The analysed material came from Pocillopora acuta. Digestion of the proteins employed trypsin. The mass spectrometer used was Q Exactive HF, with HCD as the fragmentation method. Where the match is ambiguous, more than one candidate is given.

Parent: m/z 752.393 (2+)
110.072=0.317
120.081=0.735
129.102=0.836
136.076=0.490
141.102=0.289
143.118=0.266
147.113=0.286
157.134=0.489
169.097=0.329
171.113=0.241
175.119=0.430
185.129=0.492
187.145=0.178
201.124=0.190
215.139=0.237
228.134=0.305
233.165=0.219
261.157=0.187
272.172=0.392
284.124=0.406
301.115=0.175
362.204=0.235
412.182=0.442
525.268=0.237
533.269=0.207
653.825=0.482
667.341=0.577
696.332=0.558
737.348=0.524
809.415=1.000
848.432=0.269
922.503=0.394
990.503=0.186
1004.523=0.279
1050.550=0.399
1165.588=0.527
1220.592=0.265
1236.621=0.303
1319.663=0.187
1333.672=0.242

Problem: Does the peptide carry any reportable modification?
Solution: Yes, it is modified: carbamidomethylation on C9.

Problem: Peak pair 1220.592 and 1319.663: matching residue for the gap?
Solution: The gap amounts to 99.071; the matching residue is valine (V) at residue mass 99.068.

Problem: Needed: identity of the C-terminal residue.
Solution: That is lysine (K).

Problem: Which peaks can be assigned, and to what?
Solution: [(147.113, "y1 +K"), (261.157, "y3 +GG"), (362.204, "y4 +T"), (848.432, "y8"), (1004.523, "y10 +GV"), (1220.592, "y12 +DT"), (1319.663, "y13 +V"), (185.129, "b2 +AI"), (129.102, "y1-H2O"), (157.134, "a2")]

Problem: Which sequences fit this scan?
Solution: AIVDTGVNC(cam)IVTGGK
Assignment confidence: high, 98%
Probable second peptide in the scan: VAPADQILYQTER (2+, m/z 752.39): b2 171.113, y1 175.119, y4 533.269, y5 696.332, y6 809.415, y7 922.503, y9 1165.588, y10 1236.621, y11 1333.672